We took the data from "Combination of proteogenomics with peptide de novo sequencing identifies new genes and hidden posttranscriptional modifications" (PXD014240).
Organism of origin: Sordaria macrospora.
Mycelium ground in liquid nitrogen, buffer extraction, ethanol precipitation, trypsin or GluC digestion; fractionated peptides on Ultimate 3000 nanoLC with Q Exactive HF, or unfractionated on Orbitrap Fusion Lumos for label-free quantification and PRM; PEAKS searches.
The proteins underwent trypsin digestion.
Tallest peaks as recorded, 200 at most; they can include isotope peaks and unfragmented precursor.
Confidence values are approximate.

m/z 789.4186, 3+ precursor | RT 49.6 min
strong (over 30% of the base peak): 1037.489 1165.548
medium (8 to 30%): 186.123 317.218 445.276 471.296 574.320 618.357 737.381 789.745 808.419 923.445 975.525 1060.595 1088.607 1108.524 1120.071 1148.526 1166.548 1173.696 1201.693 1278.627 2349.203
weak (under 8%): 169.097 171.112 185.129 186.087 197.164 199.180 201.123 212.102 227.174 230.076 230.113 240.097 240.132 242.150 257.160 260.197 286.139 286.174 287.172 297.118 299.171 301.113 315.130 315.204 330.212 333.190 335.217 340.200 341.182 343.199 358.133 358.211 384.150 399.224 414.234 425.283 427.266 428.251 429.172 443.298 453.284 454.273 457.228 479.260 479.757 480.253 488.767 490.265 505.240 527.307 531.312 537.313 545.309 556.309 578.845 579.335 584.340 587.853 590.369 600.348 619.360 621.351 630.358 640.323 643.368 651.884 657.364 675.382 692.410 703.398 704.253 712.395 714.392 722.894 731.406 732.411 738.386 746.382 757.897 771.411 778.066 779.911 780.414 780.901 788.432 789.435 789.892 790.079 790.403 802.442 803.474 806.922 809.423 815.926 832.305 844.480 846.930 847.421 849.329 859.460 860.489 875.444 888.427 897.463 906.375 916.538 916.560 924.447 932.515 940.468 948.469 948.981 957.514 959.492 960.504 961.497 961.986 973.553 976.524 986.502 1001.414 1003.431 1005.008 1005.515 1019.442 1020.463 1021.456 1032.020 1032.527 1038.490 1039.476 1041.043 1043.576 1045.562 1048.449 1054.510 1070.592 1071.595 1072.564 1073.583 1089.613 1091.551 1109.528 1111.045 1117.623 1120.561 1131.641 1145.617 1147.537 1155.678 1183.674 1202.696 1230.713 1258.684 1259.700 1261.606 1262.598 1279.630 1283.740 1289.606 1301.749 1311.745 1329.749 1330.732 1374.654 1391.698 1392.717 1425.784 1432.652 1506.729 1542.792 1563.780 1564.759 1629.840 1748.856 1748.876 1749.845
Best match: KGTALFGKGDLLGANDAYEQGLK, near certain
PTMs: none
Molecular formula: C105H168N28O34
Monoisotopic mass: 2365.2278 Da
Bonds covered: 20 of 22
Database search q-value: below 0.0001
Protein match: STI1 domain-containing protein (SMACR_01394, A0A8S8ZUE7)
Residues: 78-100
Neutral mass: 2365.234 Da
Fragment annotation: 1165.548 = y11; 1037.489 = y9; 808.419 = y7; 975.525 = b10; 1088.607 = b11; 1173.696 = a12; 1108.524 = y10; 923.445 = y8; 737.381 = y6; 1278.627 = y12; 618.357 = b6; 1201.693 = b12; 1166.548 = y11 M+1; 574.320 = y5; 445.276 = y4; 471.296 = b5; 317.218 = y3; 1148.526 = y11-NH3; 186.123 = b2; 803.474 = b8; 1279.630 = y12 M+1; 428.251 = y4-NH3; 1070.592 = b11-H2O; 675.382 = b7; 1329.749 = b14; 957.514 = b10-H2O; 1301.749 = a14; 860.489 = b9; 1038.490 = y9 M+1; 1748.876 = y17; 286.139 = int(GDL); 453.284 = b5-H2O; 1020.463 = y9-NH3; 358.211 = b4; 443.298 = a5; 556.309 = y5-H2O; 1629.840 = b17; 199.180 = int(LL-CO); 427.266 = y4-H2O; 1425.784 = b15-H2O; 924.447 = y8 M+1; 287.172 = b3; 600.348 = b6-H2O; 1109.528 = y10 M+1; 1202.696 = b12 M+1; 809.423 = y7 M+1; 212.102 = int(GTA-H2O); 590.369 = a6; 479.757 = b10-NH3 2+; 779.911 = b16 2+; 301.113 = int(AND); 1183.674 = b12-H2O; 260.197 = y2; 230.076 = int(ND); 738.386 = y6 M+1; 948.469 = y18 2+; 657.364 = b7-H2O; 1311.745 = b14-H2O; 619.360 = b6 M+1; 333.190 = int(FGK); 343.199 = int(GTAL); 340.200 = b4-H2O; 1071.595 = b11-H2O M+1; 976.524 = b10 M+1; 399.224 = int(GDLL); 169.097 = b2-NH3; 1506.729 = y14; 227.174 = int(LL); 806.922 = b17-NH3 2+; 621.351 = b13-NH3 2+; 186.087 = int(AN); 171.112 = int(LG); 1261.606 = y12-NH3; 341.182 = b4-NH3; 185.129 = int(AL); 358.133 = int(GAND); 479.260 = b10-H2O 2+; 297.118 = int(EQG-H2O); 299.171 = int(QGL); 230.113 = int(GTA); 286.174 = int(TAL); 414.234 = int(KGDL); 1089.613 = b11 M+1; 1147.537 = y11-H2O; 1005.008 = y19 2+; 330.212 = a4; 315.130 = int(EQG); 1032.020 = y20-NH3 2+; 242.150 = int(LGA)